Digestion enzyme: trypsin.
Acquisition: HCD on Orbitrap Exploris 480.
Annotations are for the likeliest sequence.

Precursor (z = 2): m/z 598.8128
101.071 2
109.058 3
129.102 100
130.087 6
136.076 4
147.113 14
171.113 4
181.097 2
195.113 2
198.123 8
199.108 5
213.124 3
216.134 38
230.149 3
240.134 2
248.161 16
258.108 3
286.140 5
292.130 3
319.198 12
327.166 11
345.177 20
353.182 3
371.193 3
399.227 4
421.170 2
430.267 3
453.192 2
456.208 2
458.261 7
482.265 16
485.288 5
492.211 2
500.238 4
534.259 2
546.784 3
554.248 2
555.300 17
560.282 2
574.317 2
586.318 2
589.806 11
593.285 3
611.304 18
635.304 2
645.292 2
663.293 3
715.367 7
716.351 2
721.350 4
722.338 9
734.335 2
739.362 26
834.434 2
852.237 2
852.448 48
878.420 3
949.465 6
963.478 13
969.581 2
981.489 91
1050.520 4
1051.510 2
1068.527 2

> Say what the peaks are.
y(1) = 147.11, y(2) = 248.16, y(3) = 319.20, y(4) = 482.27, y(5) = 611.30, y(6) = 739.36, y(7) = 852.45, y(8) = 981.49, y(9)++ = 555.30, b(2) = 216.13, b(3) = 345.18, b(4) = 458.26, b(5) = 586.32, b(6) = 715.37, b(7) = 878.42, b(8) = 949.47, b(9) = 1050.52, y(1)-H2O = 129.10, y(1)-NH3 = 130.09, y(2)-H2O = 230.15, y(6)-H2O = 721.35, y(6)-NH3 = 722.34, y(7)-H2O = 834.43, y(8)-H2O = 963.48, y(9)-NH3++ = 546.78, b(2)-H2O = 198.12, b(2)-NH3 = 199.11, b(3)-H2O = 327.17, a(4) = 430.27, prec-H2O++ = 589.81, int QE = 258.11, int ELQ-H2O = 353.18, int ELQ = 371.19, int QEY = 421.17, int QEYA = 492.21, int ELQE = 500.24, int LQEY = 534.26, immonium Q = 101.07, immonium Y = 136.08

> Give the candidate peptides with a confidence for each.
SKELQEYATK
Reliability: high, 99%

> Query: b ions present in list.
b2, b3, b4, b5, b6, b7, b8 and b9.

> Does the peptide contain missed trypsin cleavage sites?
Missed sites: 1, after K2.

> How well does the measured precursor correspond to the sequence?
The error is +2.2 ppm relative to the theoretical m/z of 598.8115.